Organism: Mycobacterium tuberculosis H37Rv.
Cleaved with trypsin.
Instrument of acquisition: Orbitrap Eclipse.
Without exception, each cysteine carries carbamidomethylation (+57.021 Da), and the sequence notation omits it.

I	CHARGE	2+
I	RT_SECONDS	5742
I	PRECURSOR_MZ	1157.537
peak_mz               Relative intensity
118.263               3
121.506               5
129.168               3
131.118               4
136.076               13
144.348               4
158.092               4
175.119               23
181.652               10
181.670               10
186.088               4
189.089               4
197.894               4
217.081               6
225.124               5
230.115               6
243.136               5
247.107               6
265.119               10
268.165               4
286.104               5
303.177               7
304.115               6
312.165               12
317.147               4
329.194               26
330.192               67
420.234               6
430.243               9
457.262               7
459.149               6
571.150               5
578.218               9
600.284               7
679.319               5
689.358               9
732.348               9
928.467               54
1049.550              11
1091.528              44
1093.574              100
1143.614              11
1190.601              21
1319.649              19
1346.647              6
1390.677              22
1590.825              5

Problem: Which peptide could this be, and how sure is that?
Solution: EYSDTQSLAEVYPVACATPGR - 99%

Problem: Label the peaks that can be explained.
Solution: 136.076 -> Y immonium, 158.092 -> y1-NH3+, 175.119 -> y1+, 189.089 -> internal DT-CO, 217.081 -> internal DT, 230.115 -> internal TQ, 265.119 -> a2+, 268.165 -> internal PVA, 286.104 -> internal SDT-H2O, 304.115 -> internal SDT, 312.165 -> y3-NH3+, 317.147 -> internal TQS, 329.194 -> y3+, 430.243 -> y4+, 578.218 -> b5-H2O+, 600.284 -> internal PVACAT, 732.348 -> y7+, 928.467 -> y9+, 1091.528 -> y10+, 1190.601 -> y11+, 1319.649 -> y12+, 1390.677 -> y13+, 1590.825 -> y15+

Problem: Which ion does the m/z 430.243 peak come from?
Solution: The peak at m/z 430.243 is y4+: the last 4 residues (TPGR), charge 1+.

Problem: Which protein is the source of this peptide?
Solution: SnoaL-like domain-containing protein (Rv0141c, P96818), residues 115 to 135.

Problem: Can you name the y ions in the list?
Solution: y1, y3, y4, y7, y9, y10, y11, y12, y13 and y15.

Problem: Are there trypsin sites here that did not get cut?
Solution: Missed cleavages: none.